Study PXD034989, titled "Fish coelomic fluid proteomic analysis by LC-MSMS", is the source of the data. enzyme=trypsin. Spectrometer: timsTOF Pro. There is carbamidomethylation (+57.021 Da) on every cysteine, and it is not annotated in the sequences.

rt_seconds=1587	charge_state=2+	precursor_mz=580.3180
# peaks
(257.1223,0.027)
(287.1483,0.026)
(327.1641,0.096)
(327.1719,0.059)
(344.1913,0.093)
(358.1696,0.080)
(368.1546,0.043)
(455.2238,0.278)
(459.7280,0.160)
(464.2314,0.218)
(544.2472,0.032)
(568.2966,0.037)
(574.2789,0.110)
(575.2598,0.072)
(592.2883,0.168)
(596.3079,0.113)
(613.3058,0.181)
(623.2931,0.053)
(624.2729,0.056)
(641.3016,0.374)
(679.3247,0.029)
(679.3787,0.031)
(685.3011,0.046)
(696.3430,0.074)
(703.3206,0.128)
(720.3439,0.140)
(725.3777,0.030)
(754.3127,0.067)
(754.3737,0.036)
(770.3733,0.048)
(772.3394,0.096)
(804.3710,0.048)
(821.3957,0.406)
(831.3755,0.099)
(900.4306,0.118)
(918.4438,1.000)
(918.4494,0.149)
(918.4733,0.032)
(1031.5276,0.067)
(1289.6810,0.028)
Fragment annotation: 464.23 = y3 +WMK | 592.29 = y4 +Q | 720.34 = y5 +Q | 821.40 = y6 +T | 918.45 = y7 +P | 459.73 = y7(2+) | 1031.53 = y8 +I | 574.28 = y4-H2O | 575.26 = y4-NH3 | 703.32 = y5-NH3 | 804.37 = y6-NH3 | 900.43 = y7-H2O | 679.38 = b6-NH3 | 327.16 = PTQ internal | 358.17 = TQQ internal | 455.22 = PTQQ internal | 544.25 = TQQW internal | 641.30 = PTQQW internal | 772.34 = PTQQWM internal
Possible identities:
1. KIPTQQWMK, 99%
Mods: none; Calculated monoisotopic mass: 1158.6219 Da; Mass error: -0.4 ppm; Cleavages seen: 6 of 8; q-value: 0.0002; Residues the ladder does not order: W7-K9